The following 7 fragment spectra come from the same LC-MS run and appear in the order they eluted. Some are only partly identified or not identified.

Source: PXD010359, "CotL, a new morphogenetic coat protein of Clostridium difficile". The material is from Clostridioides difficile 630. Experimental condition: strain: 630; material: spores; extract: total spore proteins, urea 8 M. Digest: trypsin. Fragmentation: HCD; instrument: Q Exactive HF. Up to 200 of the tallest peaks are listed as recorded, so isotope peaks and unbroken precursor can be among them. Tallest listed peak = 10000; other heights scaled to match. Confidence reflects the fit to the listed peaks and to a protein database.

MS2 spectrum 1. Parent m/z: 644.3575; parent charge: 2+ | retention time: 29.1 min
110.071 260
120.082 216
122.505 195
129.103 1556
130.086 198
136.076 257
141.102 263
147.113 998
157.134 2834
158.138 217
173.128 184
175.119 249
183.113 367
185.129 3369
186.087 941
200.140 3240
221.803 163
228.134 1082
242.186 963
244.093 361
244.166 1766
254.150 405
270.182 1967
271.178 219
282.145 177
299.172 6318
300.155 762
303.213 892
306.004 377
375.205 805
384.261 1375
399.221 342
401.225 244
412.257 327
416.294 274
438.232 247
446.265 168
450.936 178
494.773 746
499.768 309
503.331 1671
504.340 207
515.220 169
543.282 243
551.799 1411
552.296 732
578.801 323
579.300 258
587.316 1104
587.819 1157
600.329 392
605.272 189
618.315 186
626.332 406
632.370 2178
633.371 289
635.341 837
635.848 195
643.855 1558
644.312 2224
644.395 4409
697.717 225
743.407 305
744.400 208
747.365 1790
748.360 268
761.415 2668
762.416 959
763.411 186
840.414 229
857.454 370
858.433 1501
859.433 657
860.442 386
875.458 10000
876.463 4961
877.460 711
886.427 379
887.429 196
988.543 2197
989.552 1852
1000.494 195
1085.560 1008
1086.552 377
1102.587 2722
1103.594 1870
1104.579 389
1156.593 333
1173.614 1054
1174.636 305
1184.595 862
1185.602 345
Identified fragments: y1 +K 147.113; y2 +R 303.213; y3 +I 416.294; y4 +S 503.331; y5 +E 632.370; y6 +E 761.415; y7 +N 875.458; y7^2+ 438.232; y8 +I 988.543; y8^2+ 494.773; y9 +N 1102.587; y9^2+ 551.799; y10 +A 1173.614; y10^2+ 587.316; b2 +LA 185.129; b3 +N 299.172; b4 +I 412.257; y1-H2O 129.103; y1-NH3 130.086; y6-H2O 743.407; y7-H2O 857.454; y7-NH3 858.433; y9-NH3 1085.560; y9-NH3^2+ 543.282; y10-NH3 1156.593; y10-NH3^2+ 578.801; b3-NH3 282.145; a2 157.134; a3 271.178; a4 384.261; precursor-NH3^2+ 635.341; precursor^2+ 643.855; AN internal 186.087; NI-CO internal 200.140; NI internal 228.134; NE internal 244.093; a2 isotope 158.138; y9^2+ isotope 552.296; y10-NH3^2+ isotope 579.300; y10^2+ isotope 587.819; y5 isotope 633.371; precursor-NH3^2+ isotope 635.848; y6 isotope 762.416; y7-NH3 isotope 859.433; y7-NH3 2nd isotope 860.442; y7 isotope 876.463; y7 2nd isotope 877.460; y8 isotope 989.552; y9 isotope 1103.594
Suggested sequence: LANINEESIRK picked at isotope +1 [0.99]
Elemental formula: C54H95N17O19
Share of listed intensity explained: 74%
Order not shown by the fragments: none

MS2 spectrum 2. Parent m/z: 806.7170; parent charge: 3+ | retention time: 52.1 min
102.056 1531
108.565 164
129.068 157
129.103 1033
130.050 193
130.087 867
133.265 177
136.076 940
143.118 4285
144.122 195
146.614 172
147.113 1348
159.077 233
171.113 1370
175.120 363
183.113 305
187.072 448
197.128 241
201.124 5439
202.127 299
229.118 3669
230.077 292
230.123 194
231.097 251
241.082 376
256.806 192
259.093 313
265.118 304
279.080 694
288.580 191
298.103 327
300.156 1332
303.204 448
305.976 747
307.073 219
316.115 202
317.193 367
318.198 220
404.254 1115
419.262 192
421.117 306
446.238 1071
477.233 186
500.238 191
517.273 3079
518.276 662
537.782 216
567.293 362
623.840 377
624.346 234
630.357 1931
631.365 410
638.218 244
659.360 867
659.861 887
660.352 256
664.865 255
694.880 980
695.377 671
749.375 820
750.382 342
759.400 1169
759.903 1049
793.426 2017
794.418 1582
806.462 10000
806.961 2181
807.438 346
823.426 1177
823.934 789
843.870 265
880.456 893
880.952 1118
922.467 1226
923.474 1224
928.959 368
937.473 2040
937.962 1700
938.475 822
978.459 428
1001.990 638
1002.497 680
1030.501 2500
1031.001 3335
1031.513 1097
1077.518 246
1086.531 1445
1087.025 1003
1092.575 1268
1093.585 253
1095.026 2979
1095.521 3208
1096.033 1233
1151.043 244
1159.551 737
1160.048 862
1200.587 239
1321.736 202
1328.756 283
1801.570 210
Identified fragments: y1 +K 147.113; y3 +GV 303.204; y4 +T 404.254; y7 +SEE 749.375; y10^2+ +REV 567.293; y11^2+ +L 623.840; y12^2+ +A 659.360; y13^2+ +A 694.880; y14^2+ +E 759.400; y15^2+ +Q 823.426; y16^2+ +N 880.456; y17^2+ +N 937.473; y18^2+ +E 1001.990; y19^2+ +G 1030.501; y20^2+ +E 1095.026; y21^2+ +E 1159.551; b2 +VE 229.118; y1-H2O 129.103; y1-NH3 130.087; y17-NH3^2+ 928.959; y20-NH3^2+ 1086.531; y21-NH3^2+ 1151.043; a2 201.124; TG internal 159.077; EG internal 187.072; ET internal 231.097; EE-H2O internal 241.082; EE internal 259.093; EEG-H2O internal 298.103; EEG internal 316.115; imm(E) 102.056; a2 isotope 202.127; b2 isotope 230.123; y11^2+ isotope 624.346; y12^2+ isotope 659.861; y13^2+ isotope 695.377; y7 isotope 750.382; y14^2+ isotope 759.903; y15^2+ isotope 823.934; y16^2+ isotope 880.952; y18^2+ isotope 1002.497; y19^2+ isotope 1031.001; y20-NH3^2+ isotope 1087.025; y20^2+ isotope 1095.521; y21^2+ isotope 1160.048
Suggested sequence: VEEGENNQEAALREVSEETGVK picked at isotope +1 [0.99]
Elemental formula: C98H161N29O42
Share of listed intensity explained: 50%
Order not shown by the fragments: R13-V15, S16-E18, G20-V21

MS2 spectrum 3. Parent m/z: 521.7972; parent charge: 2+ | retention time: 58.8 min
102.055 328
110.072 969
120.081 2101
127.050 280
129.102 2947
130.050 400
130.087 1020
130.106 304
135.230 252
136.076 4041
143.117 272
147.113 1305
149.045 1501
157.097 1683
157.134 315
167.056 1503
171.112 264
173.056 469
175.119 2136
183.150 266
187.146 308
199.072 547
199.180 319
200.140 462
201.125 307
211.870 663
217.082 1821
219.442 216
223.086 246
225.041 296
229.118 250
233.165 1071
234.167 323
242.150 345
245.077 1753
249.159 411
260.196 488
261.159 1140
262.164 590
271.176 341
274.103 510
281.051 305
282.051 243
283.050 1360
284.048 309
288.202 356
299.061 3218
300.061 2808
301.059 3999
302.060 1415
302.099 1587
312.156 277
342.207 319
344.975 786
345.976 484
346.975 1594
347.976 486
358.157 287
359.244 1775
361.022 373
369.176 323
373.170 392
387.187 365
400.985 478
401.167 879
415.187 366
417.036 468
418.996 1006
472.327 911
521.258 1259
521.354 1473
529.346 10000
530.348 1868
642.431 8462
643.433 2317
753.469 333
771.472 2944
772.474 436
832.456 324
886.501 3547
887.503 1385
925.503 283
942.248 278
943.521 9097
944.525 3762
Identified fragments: y1 +R 175.119; y2 +I 288.202; y3 +A 359.244; y4 +I 472.327; y5 +G 529.346; y6 +I 642.431; y7 +E 771.472; y8 +N[+0.9840] 886.501; y9 +G 943.521; b2 +VG 157.097; b4 +N[+0.9840]E 401.167; y2-NH3 271.176; y7-H2O 753.469; y9-H2O 925.503; a2 129.102; a4 373.170; IG-CO internal 143.117; IG internal 171.112; GN[+0.9840] internal 173.056; N[+0.9840]E-CO internal 217.082; GIA internal 242.150; N[+0.9840]E internal 245.077; GN[+0.9840]E internal 302.099; imm(E) 102.055; a2 isotope 130.106; y5 isotope 530.348; y6 isotope 643.433; y7 isotope 772.474; y8 isotope 887.503; y9 isotope 944.525
Suggested sequence: VGN[+0.9840]EIGIAIR [0.99]
Elemental formula: C45H79N13O15
Error: -1.9 ppm
Share of listed intensity explained: 57%
Order not shown by the fragments: none

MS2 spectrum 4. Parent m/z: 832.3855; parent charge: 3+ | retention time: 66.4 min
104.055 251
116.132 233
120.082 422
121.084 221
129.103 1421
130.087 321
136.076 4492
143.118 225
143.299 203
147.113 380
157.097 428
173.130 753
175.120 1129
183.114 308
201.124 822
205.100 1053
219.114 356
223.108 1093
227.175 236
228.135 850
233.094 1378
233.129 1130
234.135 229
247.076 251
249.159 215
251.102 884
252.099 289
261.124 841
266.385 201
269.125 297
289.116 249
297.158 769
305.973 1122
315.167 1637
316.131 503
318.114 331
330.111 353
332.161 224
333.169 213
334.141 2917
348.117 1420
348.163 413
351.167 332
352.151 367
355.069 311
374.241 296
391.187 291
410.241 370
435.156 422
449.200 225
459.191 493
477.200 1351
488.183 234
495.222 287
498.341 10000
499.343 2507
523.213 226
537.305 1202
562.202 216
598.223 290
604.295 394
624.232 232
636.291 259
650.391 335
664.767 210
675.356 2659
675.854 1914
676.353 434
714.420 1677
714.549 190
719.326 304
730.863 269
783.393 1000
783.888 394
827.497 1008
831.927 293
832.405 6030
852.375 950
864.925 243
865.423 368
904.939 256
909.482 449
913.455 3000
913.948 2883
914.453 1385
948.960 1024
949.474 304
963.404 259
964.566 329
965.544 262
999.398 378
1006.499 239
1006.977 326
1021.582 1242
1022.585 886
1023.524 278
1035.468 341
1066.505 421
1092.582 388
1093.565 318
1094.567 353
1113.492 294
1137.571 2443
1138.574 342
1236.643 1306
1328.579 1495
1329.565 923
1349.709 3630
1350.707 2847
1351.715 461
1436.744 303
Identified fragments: y1 +R 175.120; y4 +PII 498.341; y6 +TD 714.420; y7 +I 827.497; y8 +H 964.566; y9 +G 1021.582; y12 +PC[+57.0215]A 1349.709; y12^2+ 675.356; y14^2+ +SE 783.393; y15^2+ +Y 864.925; y16^2+ +P 913.455; y17^2+ +A 948.960; y18^2+ +D 1006.499; b2 +YS 251.102; b3 +T 352.151; b5 +MD 598.223; y13-H2O^2+ 730.863; y16-NH3^2+ 904.939; b2-H2O 233.094; b3-H2O 334.141; a2 223.108; II internal 227.175; PY-CO internal 233.129; MD internal 247.076; PY internal 261.124; MDA internal 318.114; APY internal 332.161; STMD internal 435.156; PYSE internal 477.200; PC[+57.0215]AGH internal 523.213; PC[+57.0215]AGHI internal 636.291; imm(M) 104.055; imm(Y) 136.076; PY-CO internal isotope 234.135; y4 isotope 499.343; y12^2+ isotope 675.854; y12^2+ 2nd isotope 676.353; y14^2+ isotope 783.888; y15^2+ isotope 865.423; y9 isotope 1022.585; y12 isotope 1350.707; y12 2nd isotope 1351.715
Suggested sequence: YSTMDAPYSEPC[+57.0215]AGHITDPIIR picked at isotope +1 [0.99]
Elemental formula: C108H164N28O36S2
Share of listed intensity explained: 55%
Order not shown by the fragments: Y1-S2, S9-E10, P11-A13, T17-D18, P19-I21

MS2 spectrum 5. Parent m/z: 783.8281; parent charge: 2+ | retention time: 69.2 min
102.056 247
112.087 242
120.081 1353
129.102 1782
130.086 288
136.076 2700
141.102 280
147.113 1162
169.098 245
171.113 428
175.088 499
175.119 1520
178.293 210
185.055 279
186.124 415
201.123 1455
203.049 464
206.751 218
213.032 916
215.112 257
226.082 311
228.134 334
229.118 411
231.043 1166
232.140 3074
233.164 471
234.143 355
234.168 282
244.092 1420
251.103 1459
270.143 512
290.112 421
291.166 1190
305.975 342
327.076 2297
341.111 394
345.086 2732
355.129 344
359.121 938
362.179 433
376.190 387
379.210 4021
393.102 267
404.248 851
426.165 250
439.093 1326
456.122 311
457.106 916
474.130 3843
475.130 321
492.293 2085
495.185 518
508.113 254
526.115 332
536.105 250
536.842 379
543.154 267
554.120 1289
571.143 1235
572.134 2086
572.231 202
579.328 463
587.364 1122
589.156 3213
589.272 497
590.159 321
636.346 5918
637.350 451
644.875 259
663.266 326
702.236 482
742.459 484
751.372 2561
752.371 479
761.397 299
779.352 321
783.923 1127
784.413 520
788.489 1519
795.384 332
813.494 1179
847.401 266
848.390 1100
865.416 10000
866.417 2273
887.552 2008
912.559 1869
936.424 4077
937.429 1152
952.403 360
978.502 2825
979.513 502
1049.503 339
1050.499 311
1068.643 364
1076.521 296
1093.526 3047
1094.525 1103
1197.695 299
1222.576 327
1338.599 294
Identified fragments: y1 +R 175.119; y2 +G 232.140; y3 +F 379.210; y4 +I 492.293; y5 +S 579.328; y6 +G 636.346; y7 +D 751.372; y7^2+ 376.190; y8 +N 865.416; y9 +I 978.502; y10 +D 1093.526; y11 +E 1222.576; b2 +C[+39.9949]S 231.043; b3 +N 345.086; b4 +E 474.130; b5 +D 589.156; b6 +I 702.236; y2-NH3 215.112; y3-NH3 362.179; y8-H2O 847.401; y8-NH3 848.390; b2-H2O 213.032; b3-H2O 327.076; b4-H2O 456.122; b4-NH3 457.106; b5-H2O 571.143; b5-NH3 572.134; a2 203.049; SI internal 201.123; NE-H2O internal 226.082; IN internal 228.134; DI internal 229.118; NE internal 244.092; NED-H2O internal 341.111; NED internal 359.121; imm(E) 102.056; imm(R-NH3) 112.087; imm(F) 120.081; b4 isotope 475.130; b5 isotope 590.159; y6 isotope 637.350; y7 isotope 752.371; y8 isotope 866.417; y9 isotope 979.513; y10 isotope 1094.525
Suggested sequence: C[+39.9949]SNEDINDGSIFGR [0.75]

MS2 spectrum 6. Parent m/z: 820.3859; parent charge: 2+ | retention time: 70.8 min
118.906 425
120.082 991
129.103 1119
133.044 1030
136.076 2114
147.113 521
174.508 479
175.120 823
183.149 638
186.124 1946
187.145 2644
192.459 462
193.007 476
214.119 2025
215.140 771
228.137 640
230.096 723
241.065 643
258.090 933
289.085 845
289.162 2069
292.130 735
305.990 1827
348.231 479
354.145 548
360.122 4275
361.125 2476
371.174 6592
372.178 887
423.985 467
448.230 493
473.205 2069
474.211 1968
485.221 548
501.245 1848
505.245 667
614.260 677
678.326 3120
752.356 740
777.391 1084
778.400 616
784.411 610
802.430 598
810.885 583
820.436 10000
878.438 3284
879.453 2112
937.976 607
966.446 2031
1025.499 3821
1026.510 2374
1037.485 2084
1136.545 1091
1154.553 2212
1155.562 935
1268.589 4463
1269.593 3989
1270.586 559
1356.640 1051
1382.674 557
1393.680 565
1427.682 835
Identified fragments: y1 +R 175.120; y3 +LC[+57.0215] 448.230; y5 +TE 678.326; y6 +V 777.391; y7 +T 878.438; y8 +F 1025.499; y9 +E 1154.553; y10 +N 1268.589; b2 +C[+57.0215]P 258.090; b3 +I 371.174; b4 +N 485.221; b5 +E 614.260; y9-H2O 1136.545; a1 133.044; a2 230.096; precursor-H2O^2+ 810.885; imm(F) 120.082; b3 isotope 372.178; y6 isotope 778.400; y8 isotope 1026.510; y9 isotope 1155.562; y10 isotope 1269.593; y10 2nd isotope 1270.586
Suggested sequence: C[+57.0215]PINEFTVTELC[+57.0215]R picked at isotope +1 [0.99]
Elemental formula: C69H111N19O23S2
Share of listed intensity explained: 42%
Order not shown by the fragments: C1-P2, T9-E10, L11-C12

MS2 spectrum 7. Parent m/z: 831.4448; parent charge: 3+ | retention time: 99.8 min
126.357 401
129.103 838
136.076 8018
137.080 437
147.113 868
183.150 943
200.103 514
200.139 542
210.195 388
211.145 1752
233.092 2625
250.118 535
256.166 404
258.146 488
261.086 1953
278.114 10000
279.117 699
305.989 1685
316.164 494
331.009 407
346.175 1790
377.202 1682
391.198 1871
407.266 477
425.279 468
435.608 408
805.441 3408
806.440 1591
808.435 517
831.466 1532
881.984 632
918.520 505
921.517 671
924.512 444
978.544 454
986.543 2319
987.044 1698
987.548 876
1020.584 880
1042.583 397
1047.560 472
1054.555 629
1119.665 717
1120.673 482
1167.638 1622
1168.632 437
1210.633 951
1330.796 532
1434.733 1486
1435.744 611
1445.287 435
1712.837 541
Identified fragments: y1 +K 147.113; y3 +TE 377.202; y7 805.441; y8 +I 918.520; y10 +YE 1210.633; y12 +SH 1434.733; y17^2+ 986.543; b2 +YN 278.114; b3 +I 391.198; y1-H2O 129.103; y2-H2O 258.146; b2-NH3 261.086; a2 250.118; PL-CO internal 183.150; PL internal 211.145; PFA internal 316.164; PLIT internal 425.279; imm(Y) 136.076; imm(Y) isotope 137.080; b2 isotope 279.117; y7 isotope 806.440; y17^2+ isotope 987.044; y17^2+ 2nd isotope 987.548; y12 isotope 1435.744
Suggested sequence: YNIEPLITISHYEIPFAITEK picked at isotope +1 [0.99]
Elemental formula: C118H179N25O34
Share of listed intensity explained: 68%
Order not shown by the fragments: Y1-N2, P5-I9, S10-H11, Y12-E13, P15-I18, T19-E20